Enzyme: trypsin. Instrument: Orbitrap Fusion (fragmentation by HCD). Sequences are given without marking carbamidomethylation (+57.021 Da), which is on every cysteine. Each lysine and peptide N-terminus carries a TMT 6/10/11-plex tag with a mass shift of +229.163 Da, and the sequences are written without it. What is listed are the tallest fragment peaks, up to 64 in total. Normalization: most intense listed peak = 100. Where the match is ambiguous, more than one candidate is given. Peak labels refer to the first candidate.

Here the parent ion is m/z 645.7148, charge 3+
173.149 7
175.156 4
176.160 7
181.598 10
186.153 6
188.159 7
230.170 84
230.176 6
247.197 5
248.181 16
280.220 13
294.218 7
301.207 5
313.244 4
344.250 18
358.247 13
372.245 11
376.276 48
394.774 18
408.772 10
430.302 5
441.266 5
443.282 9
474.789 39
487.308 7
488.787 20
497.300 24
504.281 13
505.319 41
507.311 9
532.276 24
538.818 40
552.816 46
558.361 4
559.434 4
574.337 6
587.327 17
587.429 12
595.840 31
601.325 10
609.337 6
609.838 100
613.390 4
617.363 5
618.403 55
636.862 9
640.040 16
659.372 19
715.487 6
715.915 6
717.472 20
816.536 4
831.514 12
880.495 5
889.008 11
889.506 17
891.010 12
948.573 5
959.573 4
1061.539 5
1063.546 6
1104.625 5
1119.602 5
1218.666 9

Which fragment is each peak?
230.170 cleaved tag, 294.218 b1^2, 358.247 b2^2, 376.276 y1, 408.772 b3^2, 487.308 y2-18, 488.787 b4^2, 505.319 y2, 552.816 b5^2, 559.434 a1, 587.429 b1, 601.325 b6-17^2, 609.838 b6^2, 618.403 y3, 640.040 prec-17^3, 659.372 b7^2, 715.487 b2, 715.915 b8^2, 717.472 y4, 816.536 b3, 831.514 y5, 959.573 y6, 1104.625 b5, 1119.602 y7, 1218.666 b6

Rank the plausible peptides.
KQTCQNVLEK (confidence 99%)

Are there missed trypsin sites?
The number of missed sites is 1: after K1.

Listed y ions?
y1, y2, y3, y4, y5, y6 and y7.